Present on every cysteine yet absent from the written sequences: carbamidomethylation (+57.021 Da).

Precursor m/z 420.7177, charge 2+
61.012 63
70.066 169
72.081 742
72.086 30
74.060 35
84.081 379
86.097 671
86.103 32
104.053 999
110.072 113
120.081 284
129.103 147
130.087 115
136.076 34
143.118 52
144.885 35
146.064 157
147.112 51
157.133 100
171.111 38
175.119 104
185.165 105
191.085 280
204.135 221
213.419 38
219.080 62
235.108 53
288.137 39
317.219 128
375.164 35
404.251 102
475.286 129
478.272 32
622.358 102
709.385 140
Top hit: MSFASLGK
How sure: almost certain, 99%
Lower-ranked matches: nothing close
Modifications: none
Elemental formula: C37H61N9O11S
Calculated mass: 839.4211 Da
Precursor error: -0.3 ppm
Cleavages seen: 7 of 7
Measured neutral mass: 839.421 Da
Stretches of unproven order: none
Peak assignments: 104.053: imm. M; 86.097: imm. L/I; 84.081: imm. K-NH3; 120.081: imm. F; 191.085: a(2); 204.135: y(2); 129.103: y(1)-H2O; 709.385: y(7); 475.286: y(5); 317.219: y(3); 130.087: y(1)-NH3; 622.358: y(6); 404.251: y(4); 219.080: b(2); 235.108: int SF; 143.118: int LG-CO; 147.112: y(1); 171.111: int LG

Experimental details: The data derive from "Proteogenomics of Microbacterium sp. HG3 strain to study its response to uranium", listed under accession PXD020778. This sample is of Microbacterium sp. origin. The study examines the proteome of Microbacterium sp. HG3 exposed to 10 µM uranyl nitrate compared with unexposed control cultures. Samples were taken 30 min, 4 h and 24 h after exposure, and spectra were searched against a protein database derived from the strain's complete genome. Peptides were generated by digestion with trypsin. Spectrometer: Q Exactive HF.